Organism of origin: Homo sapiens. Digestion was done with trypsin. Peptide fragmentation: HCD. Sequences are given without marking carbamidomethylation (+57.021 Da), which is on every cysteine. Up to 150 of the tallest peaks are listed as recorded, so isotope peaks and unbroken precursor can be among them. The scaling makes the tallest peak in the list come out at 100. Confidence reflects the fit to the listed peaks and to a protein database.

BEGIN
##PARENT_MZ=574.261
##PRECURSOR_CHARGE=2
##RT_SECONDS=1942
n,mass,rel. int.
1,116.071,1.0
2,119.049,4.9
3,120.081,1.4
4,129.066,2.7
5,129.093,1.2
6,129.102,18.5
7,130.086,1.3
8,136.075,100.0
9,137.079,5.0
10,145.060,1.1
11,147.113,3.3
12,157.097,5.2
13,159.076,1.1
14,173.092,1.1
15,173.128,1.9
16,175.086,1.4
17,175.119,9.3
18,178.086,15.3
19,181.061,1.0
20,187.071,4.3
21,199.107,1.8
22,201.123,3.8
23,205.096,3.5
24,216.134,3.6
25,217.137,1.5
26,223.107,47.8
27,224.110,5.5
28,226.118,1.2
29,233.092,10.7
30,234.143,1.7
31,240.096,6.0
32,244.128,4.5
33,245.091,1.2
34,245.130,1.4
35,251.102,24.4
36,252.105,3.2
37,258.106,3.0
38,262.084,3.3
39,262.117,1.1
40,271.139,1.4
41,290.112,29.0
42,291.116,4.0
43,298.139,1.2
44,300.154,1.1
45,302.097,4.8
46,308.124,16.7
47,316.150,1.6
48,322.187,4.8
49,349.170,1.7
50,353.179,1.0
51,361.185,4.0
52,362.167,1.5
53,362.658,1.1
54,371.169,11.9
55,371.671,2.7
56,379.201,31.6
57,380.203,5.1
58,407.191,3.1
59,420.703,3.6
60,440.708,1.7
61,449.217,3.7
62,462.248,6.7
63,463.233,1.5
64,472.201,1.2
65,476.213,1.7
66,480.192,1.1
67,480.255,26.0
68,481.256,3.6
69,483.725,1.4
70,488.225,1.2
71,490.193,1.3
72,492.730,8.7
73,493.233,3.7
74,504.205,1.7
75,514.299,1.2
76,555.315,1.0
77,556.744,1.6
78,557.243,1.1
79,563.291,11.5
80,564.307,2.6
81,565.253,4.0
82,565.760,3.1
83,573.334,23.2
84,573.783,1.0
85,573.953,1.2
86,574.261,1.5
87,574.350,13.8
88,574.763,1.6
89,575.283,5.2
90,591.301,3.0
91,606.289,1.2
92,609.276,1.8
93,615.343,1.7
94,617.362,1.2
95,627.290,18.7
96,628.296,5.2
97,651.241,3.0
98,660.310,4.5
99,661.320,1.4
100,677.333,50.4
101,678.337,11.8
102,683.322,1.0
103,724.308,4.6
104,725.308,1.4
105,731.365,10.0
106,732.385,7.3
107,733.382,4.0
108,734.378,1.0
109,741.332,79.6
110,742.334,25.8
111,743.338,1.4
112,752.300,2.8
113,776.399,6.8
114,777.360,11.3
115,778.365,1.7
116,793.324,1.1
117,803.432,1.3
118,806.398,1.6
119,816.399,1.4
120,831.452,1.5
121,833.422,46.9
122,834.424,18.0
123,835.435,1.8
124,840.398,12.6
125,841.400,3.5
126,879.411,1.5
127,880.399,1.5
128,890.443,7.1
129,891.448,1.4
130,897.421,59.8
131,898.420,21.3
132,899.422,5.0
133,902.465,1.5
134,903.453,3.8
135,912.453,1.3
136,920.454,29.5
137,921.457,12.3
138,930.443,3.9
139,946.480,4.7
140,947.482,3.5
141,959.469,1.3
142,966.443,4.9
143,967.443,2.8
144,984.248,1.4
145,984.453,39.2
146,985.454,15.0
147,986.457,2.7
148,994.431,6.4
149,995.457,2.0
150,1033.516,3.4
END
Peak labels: 175.119 = y1; 322.187 = y2; 480.255 = y4; 627.290 = y5; 741.332 = y6; 371.169 = y6^2; 840.398 = y7; 420.703 = y7^2; 897.421 = y8; 449.217 = y8^2; 984.453 = y9; 492.730 = y9^2; 251.102 = b2; 308.124 = b3; 407.191 = b4; 462.248 = y4-H2O; 463.233 = y4-NH3; 563.291 = y5-CH4SO; 609.276 = y5-H2O; 677.333 = y6-CH4SO; 724.308 = y6-NH3; 362.167 = y6-H2O^2; 362.658 = y6-NH3^2; 776.399 = y7-CH4SO; 833.422 = y8-CH4SO; 879.411 = y8-H2O; 880.399 = y8-NH3; 920.454 = y9-CH4SO; 966.443 = y9-H2O; 483.725 = y9-H2O^2; 233.092 = b2-H2O; 290.112 = b3-H2O; 504.205 = b5-NH3; 651.241 = b6-NH3; 223.107 = a2; 565.253 = prec-H2O^2; 574.261 = prec^2; 129.102 = internal GV-CO; 145.060 = internal SG; 157.097 = internal GV; 159.076 = internal TG; 205.096 = internal GF; 226.118 = internal SGV-H2O; 244.128 = internal SGV; 262.084 = internal NM[+15.9949]; 271.139 = internal GVN; 120.081 = imm F; 136.075 = imm Y; 137.079 = imm Y M+1; 224.110 = a2 M+1; 245.130 = internal SGV M+1; 252.105 = b2 M+1; 291.116 = b3-H2O M+1; 371.671 = y6^2 M+1; 481.256 = y4 M+1; 493.233 = y9^2 M+1; 574.763 = prec^2 M+1; 628.296 = y5 M+1; 678.337 = y6-CH4SO M+1; 725.308 = y6-NH3 M+1; 742.334 = y6 M+1; 743.338 = y6 M+2; 834.424 = y8-CH4SO M+1; 835.435 = y8-CH4SO M+2; 841.400 = y7 M+1; 898.420 = y8 M+1; 899.422 = y8 M+2; 921.457 = y9-CH4SO M+1; 967.443 = y9-H2O M+1; 985.454 = y9 M+1; 986.457 = y9 M+2
Rank 1: YSGVNM[+15.9949]TGFR
Probability correct: 99%
PTMs: oxidation on M6